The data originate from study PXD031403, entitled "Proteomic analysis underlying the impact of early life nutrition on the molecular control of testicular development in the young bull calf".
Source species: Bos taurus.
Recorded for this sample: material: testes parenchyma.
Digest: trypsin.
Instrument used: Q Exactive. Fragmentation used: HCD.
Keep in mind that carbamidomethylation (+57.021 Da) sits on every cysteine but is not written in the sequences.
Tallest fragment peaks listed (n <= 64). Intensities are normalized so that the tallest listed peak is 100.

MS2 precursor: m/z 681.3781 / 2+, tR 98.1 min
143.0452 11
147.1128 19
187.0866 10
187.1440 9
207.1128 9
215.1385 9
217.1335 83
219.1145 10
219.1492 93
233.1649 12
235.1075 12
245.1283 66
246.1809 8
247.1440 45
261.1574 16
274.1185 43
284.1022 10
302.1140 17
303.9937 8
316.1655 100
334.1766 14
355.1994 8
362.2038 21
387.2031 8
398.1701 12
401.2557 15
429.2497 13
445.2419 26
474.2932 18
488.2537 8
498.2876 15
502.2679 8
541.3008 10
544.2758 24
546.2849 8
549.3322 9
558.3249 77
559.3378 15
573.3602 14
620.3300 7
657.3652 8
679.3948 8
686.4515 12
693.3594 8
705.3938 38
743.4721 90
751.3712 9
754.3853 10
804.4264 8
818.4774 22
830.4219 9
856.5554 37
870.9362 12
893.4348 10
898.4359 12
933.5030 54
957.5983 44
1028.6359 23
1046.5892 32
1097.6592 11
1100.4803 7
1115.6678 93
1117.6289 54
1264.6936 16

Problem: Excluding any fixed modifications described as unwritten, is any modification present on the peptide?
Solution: None to report.

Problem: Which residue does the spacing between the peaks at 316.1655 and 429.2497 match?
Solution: The two peaks differ by 113.0842; this matches leucine or isoleucine (L/I), residue mass 113.0841.

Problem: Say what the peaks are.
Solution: y1 at 147.1128, a2 at 217.1335, internal-FA at 219.1145, b2 at 245.1283, y2 at 261.1574, b3 at 316.1655, y3 at 362.2038, a4 at 401.2557, b4 at 429.2497, internal-FPVT at 445.2419, y5-NH3 at 541.3008, b5 at 544.2758, y5 at 558.3249, b6 at 657.3652, y6 at 705.3938, b7 at 804.4264, y7 at 818.4774, y8 at 933.5030, y9 at 1046.5892, y10 at 1117.6289, y11 at 1264.6936

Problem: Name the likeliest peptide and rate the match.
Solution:
#1 PFAIDIFPVTNK | very strong

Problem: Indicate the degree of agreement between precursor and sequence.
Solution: By calculation the m/z is 681.3768, which means an error of +1.9 ppm.

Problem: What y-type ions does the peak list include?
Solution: y1, y2, y3, y5, y6, y7, y8, y9, y10 and y11.

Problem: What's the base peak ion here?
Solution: The ion observed at m/z 316.1655 is b3. It represents the first 3 residues (PFA), charge 1+.

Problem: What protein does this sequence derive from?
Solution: Inactive C-alpha-formylglycine-generating enzyme 2 (SUMF2, Q58CP2), residues 61 to 72.